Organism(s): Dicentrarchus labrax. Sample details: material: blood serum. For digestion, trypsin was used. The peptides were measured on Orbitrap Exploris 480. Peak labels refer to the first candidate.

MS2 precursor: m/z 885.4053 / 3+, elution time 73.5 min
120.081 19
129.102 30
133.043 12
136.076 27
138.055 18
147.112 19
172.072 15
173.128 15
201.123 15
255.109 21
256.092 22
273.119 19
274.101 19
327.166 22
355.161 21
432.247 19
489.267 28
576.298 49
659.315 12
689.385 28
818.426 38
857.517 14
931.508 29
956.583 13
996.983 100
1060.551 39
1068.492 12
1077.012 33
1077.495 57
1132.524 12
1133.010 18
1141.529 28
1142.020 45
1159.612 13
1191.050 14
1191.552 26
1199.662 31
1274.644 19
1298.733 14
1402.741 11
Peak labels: 147.112 = y1, 432.247 = y4, 489.267 = y5, 576.298 = y6, 689.385 = y7, 818.426 = y8, 931.508 = y9, 1060.551 = y10, 1159.612 = y11, 1274.644 = y12, 1402.741 = y13, 996.983 = y18^2, 1077.012 = y19^2, 1141.529 = y20^2, 1191.050 = y21^2, 172.072 = b2, 273.119 = b3, 129.102 = y1-H2O, 1068.492 = y19-NH3^2, 1132.524 = y20-H2O^2, 1133.010 = y20-NH3^2, 255.109 = b3-H2O, 256.092 = b3-NH3, 355.161 = b4-NH3, 173.128 = TV-CO internal, 201.123 = TV internal, 120.081 = imm(F), 133.043 = imm(C(cam)), 1191.552 = y21^2 13C
Likeliest peptide: GNTVEC(cam)PGC(cam)FEKDVEIEISGPSTK at M+1 (0.35); else GN(deam)TVEC(cam)PGC(cam)FEKDVEIEISGPSTK (0.20)
A deamidated peptide is hard to tell from a heavier isotope of the unmodified one.
Observed mass: 2653.194 Da (M+1 peak)